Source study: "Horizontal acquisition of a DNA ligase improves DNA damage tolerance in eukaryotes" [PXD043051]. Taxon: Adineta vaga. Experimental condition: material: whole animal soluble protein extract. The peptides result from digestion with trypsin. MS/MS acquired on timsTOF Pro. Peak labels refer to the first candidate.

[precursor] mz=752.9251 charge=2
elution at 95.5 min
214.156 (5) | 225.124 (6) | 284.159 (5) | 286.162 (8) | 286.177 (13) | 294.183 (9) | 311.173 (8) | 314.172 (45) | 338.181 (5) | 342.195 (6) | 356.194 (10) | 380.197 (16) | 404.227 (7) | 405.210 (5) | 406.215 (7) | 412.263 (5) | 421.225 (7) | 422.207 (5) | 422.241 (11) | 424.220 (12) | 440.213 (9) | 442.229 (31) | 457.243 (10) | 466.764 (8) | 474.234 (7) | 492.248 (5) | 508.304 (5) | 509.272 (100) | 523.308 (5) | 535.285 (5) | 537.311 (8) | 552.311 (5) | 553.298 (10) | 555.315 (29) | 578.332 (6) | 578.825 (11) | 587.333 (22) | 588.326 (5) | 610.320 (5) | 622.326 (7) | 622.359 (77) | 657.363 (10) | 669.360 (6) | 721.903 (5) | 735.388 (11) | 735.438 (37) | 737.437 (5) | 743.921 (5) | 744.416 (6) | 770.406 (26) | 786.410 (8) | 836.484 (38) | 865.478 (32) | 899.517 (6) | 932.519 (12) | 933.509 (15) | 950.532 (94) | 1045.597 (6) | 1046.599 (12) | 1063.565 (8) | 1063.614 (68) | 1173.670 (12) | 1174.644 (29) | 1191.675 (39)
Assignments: y(2) +FK 294.183, y(3) +Q 422.241, y(4) +S 509.272, y(5) +L 622.359, y(6) +I 735.438, y(7) +T 836.484, y(8) +N 950.532, y(9) +L 1063.614, y(10) +Q 1191.675, b(3) +[Acetyl]-TGI 314.172, b(4) +Q 442.229, b(5) +L 555.315, b(6) +N 669.360, b(7) +T 770.406, y(3)-H2O 404.227, y(3)-NH3 405.210, y(4)-NH3 492.248, y(8)-H2O 932.519, y(8)-NH3 933.509, y(8)-H2O++ 466.764, y(9)-H2O 1045.597, y(9)-NH3 1046.599, y(9)-H2O++ 523.308, y(10)-H2O 1173.670, y(10)-NH3 1174.644, y(10)-H2O++ 587.333, b(4)-H2O 424.220, b(5)-H2O 537.311, b(8)-H2O 865.478, a(3) 286.177, prec-H2O++ 743.921, prec-NH3++ 744.416, int. QLN 356.194, int. QLNT 457.243
Best candidate: [Acetyl]-TGIQLNTILSQFK (99%)
PTMs: acetylation on the N-terminus; Precursor mass error: +4.0 ppm; Precursor neutral mass: 1503.836 Da; Order not fixed by the main ion series: T1-I3, F12-K13